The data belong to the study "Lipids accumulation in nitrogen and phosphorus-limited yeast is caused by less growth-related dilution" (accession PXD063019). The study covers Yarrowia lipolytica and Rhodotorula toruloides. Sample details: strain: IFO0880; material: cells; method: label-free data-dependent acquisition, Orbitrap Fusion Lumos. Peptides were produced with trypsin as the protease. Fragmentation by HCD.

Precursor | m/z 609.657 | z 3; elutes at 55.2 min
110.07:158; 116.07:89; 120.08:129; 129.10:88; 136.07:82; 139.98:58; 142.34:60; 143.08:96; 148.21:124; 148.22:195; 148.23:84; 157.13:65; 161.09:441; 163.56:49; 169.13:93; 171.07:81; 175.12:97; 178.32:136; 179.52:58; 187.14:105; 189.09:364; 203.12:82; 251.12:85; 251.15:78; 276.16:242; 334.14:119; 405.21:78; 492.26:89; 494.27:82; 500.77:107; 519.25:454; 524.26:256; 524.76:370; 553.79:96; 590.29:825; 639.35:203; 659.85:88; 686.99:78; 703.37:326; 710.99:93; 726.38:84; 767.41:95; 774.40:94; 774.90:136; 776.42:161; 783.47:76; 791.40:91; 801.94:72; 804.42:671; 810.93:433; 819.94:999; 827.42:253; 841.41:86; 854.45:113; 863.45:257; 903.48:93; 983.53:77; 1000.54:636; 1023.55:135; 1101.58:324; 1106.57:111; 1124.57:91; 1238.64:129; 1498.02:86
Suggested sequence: TSSSLLHTPVTLANETR - firm, 99%
Intensity explained: 70%
Bond coverage: 14 of 16
Measured neutral mass: 1825.949 Da
Residues the ladder does not order: S4-L6
Peak assignments: 819.94 (y15^2+), 590.29 (y5), 804.42 (y7), 1000.54 (y9), 519.25 (y4), 161.09 (a2), 810.93 (y15-H2O^2+), 189.09 (b2), 703.37 (y6), 1101.58 (y10), 863.45 (y16^2+), 827.42 (b8), 276.16 (y2), 776.42 (y14^2+), 110.07 (imm. H), 1023.55 (b10), 1238.64 (y11), 854.45 (y16-H2O^2+), 1106.57 (b11-H2O), 500.77 (y9^2+), 175.12 (y1), 553.79 (b11-H2O^2+), 767.41 (y14-H2O^2+), 903.48 (y8), 1124.57 (b11), 492.26 (y9-NH3^2+), 251.12 (y4-H2O^2+), 726.38 (b7), 171.07 (b2-H2O), 405.21 (y3), 251.15 (LH internal), 983.53 (y9-NH3)